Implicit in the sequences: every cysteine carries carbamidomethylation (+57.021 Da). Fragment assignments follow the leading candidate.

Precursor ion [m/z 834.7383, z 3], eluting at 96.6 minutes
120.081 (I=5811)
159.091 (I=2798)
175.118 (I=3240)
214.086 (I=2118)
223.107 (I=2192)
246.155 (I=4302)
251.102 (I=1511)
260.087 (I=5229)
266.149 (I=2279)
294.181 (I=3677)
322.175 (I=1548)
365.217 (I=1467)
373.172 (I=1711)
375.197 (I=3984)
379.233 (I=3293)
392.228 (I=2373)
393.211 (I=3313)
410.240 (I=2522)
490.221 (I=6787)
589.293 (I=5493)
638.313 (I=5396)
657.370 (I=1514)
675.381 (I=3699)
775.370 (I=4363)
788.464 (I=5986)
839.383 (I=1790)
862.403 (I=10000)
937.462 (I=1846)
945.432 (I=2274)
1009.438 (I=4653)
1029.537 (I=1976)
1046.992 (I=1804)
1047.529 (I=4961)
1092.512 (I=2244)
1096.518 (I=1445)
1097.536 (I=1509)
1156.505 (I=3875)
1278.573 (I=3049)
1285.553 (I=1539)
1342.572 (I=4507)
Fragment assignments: 175.118 -> y1, 246.155 -> y2, 375.197 -> y3, 490.221 -> y4, 589.293 -> y5, 775.370 -> y6, 862.403 -> y7, 1009.438 -> y8, 1156.505 -> y9, 1285.553 -> y10, 1342.572 -> y11, 1046.992 -> y19(2+), 410.240 -> b4, 675.381 -> b7, 788.464 -> b8, 1092.512 -> y9-CH4SO, 1278.573 -> y11-CH4SO, 322.175 -> b3-NH3, 392.228 -> b4-H2O, 393.211 -> b4-NH3, 657.370 -> b7-H2O, 1029.537 -> b11-H2O, 260.087 -> int. SGD, 266.149 -> int. APP, 373.172 -> int. ISGD, 379.233 -> int. PLAP, 120.081 -> imm F, 159.091 -> imm W
Sequence: QPLAPPAISGDLGEFM(ox)SWVDEAR [almost certain, 99%]
Monoisotopic mass: 2501.1897 Da
Mass error: +1.4 ppm
Explained intensity: 77%
Bonds covered: 14 of 22
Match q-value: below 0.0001
Precursor neutral mass: 2501.193 Da

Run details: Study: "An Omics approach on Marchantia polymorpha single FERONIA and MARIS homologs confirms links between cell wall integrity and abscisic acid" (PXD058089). Taxon: Marchantia polymorpha. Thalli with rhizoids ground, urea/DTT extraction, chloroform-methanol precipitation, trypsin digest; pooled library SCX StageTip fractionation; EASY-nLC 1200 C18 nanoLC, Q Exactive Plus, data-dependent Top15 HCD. The sample: run type: fraction series; material: thallus with rhizoids; pooled conditions: Tak-1, Tak-2, Mpfer-1, Mpmri-1; extract: strong cation exchange fractionation; fraction: SCX fraction 8. Peptides were produced with trypsin as the protease. Instrument: Q Exactive Plus (fragmentation by HCD).